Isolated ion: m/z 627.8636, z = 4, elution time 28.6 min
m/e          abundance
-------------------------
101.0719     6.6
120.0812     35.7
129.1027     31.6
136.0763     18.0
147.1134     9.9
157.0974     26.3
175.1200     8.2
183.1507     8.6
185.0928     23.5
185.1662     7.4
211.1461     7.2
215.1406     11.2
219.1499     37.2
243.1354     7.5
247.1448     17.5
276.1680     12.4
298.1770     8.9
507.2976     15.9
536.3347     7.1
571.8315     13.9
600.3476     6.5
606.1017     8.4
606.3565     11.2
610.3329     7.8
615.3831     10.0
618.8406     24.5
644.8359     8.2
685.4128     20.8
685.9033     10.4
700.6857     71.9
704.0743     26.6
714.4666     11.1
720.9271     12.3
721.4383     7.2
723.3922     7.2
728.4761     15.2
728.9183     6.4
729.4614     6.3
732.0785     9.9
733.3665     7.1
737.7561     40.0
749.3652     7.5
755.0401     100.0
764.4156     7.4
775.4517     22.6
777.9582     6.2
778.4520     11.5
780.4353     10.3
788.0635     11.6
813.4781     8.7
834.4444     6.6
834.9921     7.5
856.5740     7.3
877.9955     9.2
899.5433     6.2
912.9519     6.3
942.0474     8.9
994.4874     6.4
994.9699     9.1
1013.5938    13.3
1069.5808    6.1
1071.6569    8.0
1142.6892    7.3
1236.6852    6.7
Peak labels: y1 = 147.1134, y6 = 615.3831, y7 = 728.4761, y8 = 856.5740, y10 = 1071.6569, y10(2+) = 536.3347, y11 = 1142.6892, y14(2+) = 685.4128, y15(2+) = 720.9271, y16(2+) = 777.9582, y17(2+) = 813.4781, y18(2+) = 877.9955, y19(2+) = 942.0474, y22(3+) = 704.0743, y23(3+) = 737.7561, y24(3+) = 775.4517, y25(4+) = 606.1017, b2 = 185.0928, b3 = 298.1770, y1-18 = 129.1027, a2 = 157.0974, imm Q = 101.0719, y25(4+) M+1 = 606.3565
Possible identities:
* SPLTGGIKEANAGGIASQKLANLGIK (99%)
Formula: C109H190N32O35
Calculated monoisotopic mass: 2507.4071 Da
Mass error: +7.2 ppm
Explained intensity: 36%
Bond coverage: 16 of 25
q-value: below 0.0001
Residues whose order the peaks leave open: G5-I7, G13-I15, S17-Q18, A21-I25

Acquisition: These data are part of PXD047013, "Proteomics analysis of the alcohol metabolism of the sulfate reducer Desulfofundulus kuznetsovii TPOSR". The sample derives from Desulfofundulus sp. TPOSR. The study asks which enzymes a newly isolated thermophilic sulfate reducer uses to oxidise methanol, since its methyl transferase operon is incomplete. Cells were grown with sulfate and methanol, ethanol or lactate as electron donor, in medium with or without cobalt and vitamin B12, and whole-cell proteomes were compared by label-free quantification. Recorded for this sample: strain: TPOSR (DSM 110707); genome: GCF_011393055.1; material: cells; treatment: lactate (20 mM) as electron donor; time: mid-exponential phase. The digest was prepared with trypsin. The spectra come from Orbitrap Exploris 480, and fragmentation was by HCD.